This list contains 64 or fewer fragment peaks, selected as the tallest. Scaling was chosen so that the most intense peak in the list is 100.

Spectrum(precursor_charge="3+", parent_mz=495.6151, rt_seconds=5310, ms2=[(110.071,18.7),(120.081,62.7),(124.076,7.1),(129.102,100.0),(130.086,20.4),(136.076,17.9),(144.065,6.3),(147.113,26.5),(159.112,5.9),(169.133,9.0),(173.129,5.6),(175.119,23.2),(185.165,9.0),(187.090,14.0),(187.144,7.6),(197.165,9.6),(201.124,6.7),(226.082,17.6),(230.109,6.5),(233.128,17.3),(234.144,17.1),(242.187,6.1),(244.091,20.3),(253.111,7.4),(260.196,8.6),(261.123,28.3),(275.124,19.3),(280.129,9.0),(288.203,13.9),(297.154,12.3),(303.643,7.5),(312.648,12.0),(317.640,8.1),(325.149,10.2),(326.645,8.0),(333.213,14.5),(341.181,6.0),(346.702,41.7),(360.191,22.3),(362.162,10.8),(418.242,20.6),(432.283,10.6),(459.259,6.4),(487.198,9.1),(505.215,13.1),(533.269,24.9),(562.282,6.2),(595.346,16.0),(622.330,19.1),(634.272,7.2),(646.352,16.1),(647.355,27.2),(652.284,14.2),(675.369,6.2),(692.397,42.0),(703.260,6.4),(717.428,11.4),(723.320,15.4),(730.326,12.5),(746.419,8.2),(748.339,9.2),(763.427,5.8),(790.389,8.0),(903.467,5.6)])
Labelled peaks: 129.10 = y1-H2O; 147.11 = y1; 130.09 = y1-NH3; 622.33 = y11(2+); 790.39 = y7; 562.28 = y5; 675.37 = y6; 242.19 = b2; 903.47 = y8
Peptide: KLPDKLDITQGEK [fairly confident, 90%]
Modified residues: none
Molecular formula: C65H113N17O22
Monoisotopic mass: 1483.8246 Da
Mass error: -0.8 ppm
Matched intensity: 20%
Bonds covered: 6 of 12
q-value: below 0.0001
Precursor neutral mass: 1483.823 Da
Probably mixed in: HHETFAAPYVVSK, 3+, precursor 495.92. Ions: 234.14 = y2; 275.12 = b2; 333.21 = y3; 432.28 = y4; 505.22 = b4; 595.35 = y5; 652.28 = b5; 692.40 = y6; 723.32 = b6

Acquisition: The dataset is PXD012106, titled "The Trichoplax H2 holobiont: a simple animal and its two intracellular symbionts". Sample from Trichoplax sp. H2. The sample: material: whole animals. The proteins underwent trypsin digestion. Acquisition: HCD on Q Exactive.